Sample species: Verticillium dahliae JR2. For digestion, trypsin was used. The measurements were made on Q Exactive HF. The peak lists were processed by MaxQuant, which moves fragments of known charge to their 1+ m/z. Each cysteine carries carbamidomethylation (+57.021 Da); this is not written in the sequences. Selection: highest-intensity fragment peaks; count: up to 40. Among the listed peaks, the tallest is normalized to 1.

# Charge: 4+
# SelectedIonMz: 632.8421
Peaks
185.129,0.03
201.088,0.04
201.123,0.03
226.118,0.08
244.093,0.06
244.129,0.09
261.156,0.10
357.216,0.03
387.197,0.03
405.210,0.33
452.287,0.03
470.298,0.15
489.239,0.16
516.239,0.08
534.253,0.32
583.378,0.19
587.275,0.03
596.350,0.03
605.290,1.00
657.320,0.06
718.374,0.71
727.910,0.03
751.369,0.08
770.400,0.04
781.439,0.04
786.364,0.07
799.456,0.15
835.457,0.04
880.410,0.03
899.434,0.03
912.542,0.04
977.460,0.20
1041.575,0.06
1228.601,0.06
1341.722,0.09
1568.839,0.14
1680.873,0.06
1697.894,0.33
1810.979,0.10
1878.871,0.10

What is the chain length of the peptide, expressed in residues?
23 residues long.

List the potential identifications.
LDKLLSELEGKDINELIAEGSNK
Chance of being right: 0.99
Competing matches: none found

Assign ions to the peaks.
261.156 is y2 +NK | 405.210 is y4 +GS | 534.253 is y5 +E | 605.290 is y6 +A | 718.374 is y7 +I | 357.216 is b3 +LDK | 470.298 is b4 +L | 583.378 is b5 +L | 799.456 is b7 +SE | 912.542 is b8 +L | 1041.575 is b9 +E | 1341.722 is b12 +GKD | 727.910 is b13^2 +I | 1568.839 is b14 +N | 1697.894 is b15 +E | 1810.979 is b16 +L | 244.129 is y2-NH3 | 387.197 is y4-H2O | 516.239 is y5-H2O | 587.275 is y6-H2O | 452.287 is b4-H2O | 781.439 is b7-H2O | 1680.873 is b15-NH3 | 201.123 is a2 | 185.129 is int(IA) | 201.088 is int(AE) | 244.093 is int(NE)